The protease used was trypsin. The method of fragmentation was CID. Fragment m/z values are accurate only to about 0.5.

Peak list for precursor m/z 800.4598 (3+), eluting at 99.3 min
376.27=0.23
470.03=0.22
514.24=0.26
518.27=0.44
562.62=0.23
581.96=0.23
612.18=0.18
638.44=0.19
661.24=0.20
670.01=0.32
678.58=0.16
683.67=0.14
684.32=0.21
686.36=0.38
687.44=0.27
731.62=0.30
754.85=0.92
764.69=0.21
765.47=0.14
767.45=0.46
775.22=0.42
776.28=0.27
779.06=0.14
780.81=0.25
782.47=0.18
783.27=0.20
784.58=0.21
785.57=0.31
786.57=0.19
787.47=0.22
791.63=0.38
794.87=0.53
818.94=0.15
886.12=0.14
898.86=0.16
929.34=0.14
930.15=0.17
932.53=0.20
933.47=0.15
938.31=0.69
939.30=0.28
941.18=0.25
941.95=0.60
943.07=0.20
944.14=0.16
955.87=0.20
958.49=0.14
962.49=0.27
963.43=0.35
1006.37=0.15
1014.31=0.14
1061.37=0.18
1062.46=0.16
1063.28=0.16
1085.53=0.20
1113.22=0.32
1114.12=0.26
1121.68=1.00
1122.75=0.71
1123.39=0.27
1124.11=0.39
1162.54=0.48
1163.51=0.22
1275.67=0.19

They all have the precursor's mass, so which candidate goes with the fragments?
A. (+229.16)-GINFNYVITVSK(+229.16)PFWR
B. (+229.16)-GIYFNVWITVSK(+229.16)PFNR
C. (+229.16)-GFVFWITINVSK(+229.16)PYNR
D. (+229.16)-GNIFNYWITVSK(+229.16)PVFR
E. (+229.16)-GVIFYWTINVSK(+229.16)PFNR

The answer is D, (+229.16)-GNIFNYWITVSK(+229.16)PVFR.

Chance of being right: 99%
Fragment annotation: b3 (514.24) | y4 (518.27) | y8++ (581.96) | y9++ (638.44) | b4 (661.24) | b9++ (670.01) | y10++ (731.62) | b5 (775.22) | b5 iso1 (776.28) | b12-H2O++ (932.53) | b6 (938.31) | b6 iso1 (939.30) | b12++ (941.95) | y6 (962.49) | y7 (1061.37) | b15++ (1113.22) | y8 (1162.54) | y8 iso1 (1163.51) | y9 (1275.67)